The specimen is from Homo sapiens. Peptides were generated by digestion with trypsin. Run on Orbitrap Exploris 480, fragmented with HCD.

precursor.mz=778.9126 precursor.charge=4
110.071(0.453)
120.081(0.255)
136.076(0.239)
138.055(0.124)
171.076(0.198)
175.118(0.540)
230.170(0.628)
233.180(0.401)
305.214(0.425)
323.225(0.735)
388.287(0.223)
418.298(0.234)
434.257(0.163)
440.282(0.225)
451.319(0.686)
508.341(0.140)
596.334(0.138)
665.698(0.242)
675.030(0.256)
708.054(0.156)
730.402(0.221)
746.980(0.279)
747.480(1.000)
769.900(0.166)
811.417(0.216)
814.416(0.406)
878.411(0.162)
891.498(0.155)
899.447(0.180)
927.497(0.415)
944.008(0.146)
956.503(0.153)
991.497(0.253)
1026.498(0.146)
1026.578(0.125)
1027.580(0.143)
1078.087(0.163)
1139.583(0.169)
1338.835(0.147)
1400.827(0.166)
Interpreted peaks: 175.118: y1 +R, 878.411: y8, 991.497: y9 +I, 434.257: b1 +(tmtpro)-E, 811.417: b4 +FTE, 1026.498: b6 +SQ, 1139.583: b7 +L, 675.030: b12+++, 708.054: b13+++ +V, 814.416: y8-CH4SO, 927.497: y9-CH4SO, 110.071: imm. H, 120.081: imm. F, 305.214: intact tag
First choice: (tmtpro)-EFTESQLQEGK(tmtpro)HVIGLQM(ox)GSNR - 90%
Mods: a TMTpro tag on the N-terminus, a TMTpro tag on K11 and oxidation on M18; Elemental formula: C121[13C]14H220N34[15N]4O43S; Precursor mass error: -1.8 ppm; Explained intensity: 36%; Cleavages seen: 8 of 21; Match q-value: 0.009; Species: Homo sapiens; Neutral mass: 3111.621 Da